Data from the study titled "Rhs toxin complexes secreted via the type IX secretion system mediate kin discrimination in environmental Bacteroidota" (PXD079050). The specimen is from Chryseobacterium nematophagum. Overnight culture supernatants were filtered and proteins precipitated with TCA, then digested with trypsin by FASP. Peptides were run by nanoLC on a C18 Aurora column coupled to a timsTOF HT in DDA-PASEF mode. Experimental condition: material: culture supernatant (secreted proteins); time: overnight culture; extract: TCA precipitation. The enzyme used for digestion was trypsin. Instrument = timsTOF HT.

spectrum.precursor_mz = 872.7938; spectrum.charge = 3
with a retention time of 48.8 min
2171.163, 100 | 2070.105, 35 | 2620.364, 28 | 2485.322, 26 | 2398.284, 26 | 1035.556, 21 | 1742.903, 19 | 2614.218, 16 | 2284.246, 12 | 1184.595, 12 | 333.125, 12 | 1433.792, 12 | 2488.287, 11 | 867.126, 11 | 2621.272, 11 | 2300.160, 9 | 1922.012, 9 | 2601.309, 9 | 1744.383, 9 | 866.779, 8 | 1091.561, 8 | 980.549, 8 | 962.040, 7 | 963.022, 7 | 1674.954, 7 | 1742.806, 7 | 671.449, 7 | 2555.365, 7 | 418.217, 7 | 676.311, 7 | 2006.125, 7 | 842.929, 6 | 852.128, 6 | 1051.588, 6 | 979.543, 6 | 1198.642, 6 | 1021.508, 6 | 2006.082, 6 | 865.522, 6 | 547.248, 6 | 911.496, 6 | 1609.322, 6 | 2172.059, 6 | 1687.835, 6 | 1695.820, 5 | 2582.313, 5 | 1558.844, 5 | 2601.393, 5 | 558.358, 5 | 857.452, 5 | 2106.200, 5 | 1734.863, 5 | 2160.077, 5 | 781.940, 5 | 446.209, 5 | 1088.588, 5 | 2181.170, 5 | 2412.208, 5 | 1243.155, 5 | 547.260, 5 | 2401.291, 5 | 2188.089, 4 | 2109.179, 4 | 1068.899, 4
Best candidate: MSNITFTM(ox)IKPDAVADGHIGAILGK
P(correct): 99%
Modified residues: oxidation on M8
Elemental formula: C115H190N30O35S2
Precursor mass error: +5.5 ppm
Cleavages seen: 15 of 24
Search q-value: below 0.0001
Source protein: Nucleoside diphosphate kinase (ndk, A0A3M7TFE8)
Organism: Chryseobacterium nematophagum
Fragment ions: b(3) at 333.125; a(4) at 418.217; b(4) at 446.209; b(5) at 547.260; y(6) at 558.358; y(7) at 671.449; b(6)-H2O at 676.311; y(9) at 865.522; p-H2O^3+ at 866.779; p-NH3^3+ at 867.126; y(18)^2+ at 911.496; y(19)^2+ at 962.040; y(10) at 980.549; b(19)-NH3^2+ at 1021.508; y(20)^2+ at 1035.556; y(11) at 1051.588; y(24)^2+ at 1243.155; y(15) at 1433.792; y(17) at 1674.954; b(16)-CH4SO at 1687.835; y(20)-CH4SO at 2006.125; y(20) at 2070.105; y(21) at 2171.163; y(22) at 2284.246; b(22) at 2300.160; y(23) at 2398.284; y(24) at 2485.322